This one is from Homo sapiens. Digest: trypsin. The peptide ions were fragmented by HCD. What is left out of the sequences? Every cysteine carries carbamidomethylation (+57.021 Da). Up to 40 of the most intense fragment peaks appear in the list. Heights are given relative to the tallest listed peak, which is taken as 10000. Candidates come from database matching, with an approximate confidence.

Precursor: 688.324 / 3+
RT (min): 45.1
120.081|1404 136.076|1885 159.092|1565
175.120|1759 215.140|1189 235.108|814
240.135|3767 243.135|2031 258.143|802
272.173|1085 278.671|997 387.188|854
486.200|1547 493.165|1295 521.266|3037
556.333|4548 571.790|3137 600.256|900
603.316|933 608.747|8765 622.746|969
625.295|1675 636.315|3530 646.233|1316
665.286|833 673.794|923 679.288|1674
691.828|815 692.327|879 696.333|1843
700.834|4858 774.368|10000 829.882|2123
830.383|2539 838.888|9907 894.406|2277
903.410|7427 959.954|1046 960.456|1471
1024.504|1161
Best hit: GSLEEFEETPWSDQRPR
Confidence: very strong, 99%
Bond coverage: 11 of 16
Source protein: Zinc finger CCCH domain-containing protein 3 (ZC3H3, Q8IXZ2)
Position in protein: 144-160
Protein's organism: Homo sapiens
Precursor neutral mass: 2061.950 Da
Order not fixed by the main ion series: G1-S2, P10-D13, Q14-R15
Fragment annotation:
774.368 y12^2
838.888 y13^2
903.410 y14^2
700.834 y11^2
556.333 y4
240.135 b3-H2O
636.315 y10^2
571.790 y9^2
521.266 y8^2
830.383 y13-NH3^2
894.406 y14-H2O^2
829.882 y13-H2O^2
243.135 LE internal
175.120 y1
159.092 Imm-W
486.200 PWSD internal
960.456 y15^2+i
120.081 Imm-F
215.140 LE-CO internal
1024.504 y8-NH3
272.173 y2
959.954 y15^2
278.671 y4^2
692.327 y11-H2O^2+i
387.188 b4
691.828 y11-H2O^2
258.143 b3